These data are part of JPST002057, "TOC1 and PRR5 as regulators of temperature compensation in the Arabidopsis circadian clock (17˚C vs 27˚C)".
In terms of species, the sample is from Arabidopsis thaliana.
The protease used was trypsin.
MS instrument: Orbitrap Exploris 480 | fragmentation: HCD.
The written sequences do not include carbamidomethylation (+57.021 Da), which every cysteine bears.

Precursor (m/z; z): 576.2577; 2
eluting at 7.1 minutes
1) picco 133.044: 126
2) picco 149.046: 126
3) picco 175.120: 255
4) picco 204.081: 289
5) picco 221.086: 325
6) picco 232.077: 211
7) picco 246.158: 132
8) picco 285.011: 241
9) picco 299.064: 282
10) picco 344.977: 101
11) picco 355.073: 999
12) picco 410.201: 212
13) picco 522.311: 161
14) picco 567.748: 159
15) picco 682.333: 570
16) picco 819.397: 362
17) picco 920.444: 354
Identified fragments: {"175.12": "y1 +R", "246.16": "y2 +A", "522.31": "y4 +YI", "682.33": "y5 +C", "819.40": "y6 +H", "410.20": "y6 2+", "920.44": "y7 +T", "232.08": "b2 +CA", "133.04": "a1", "204.08": "a2", "567.75": "parent-NH3 2+"}
Proposed peptide: CATHCYIAR (secure)
Mods: only the fixed ones; Calculated mass: 1150.5012 Da; Explained intensity: 58%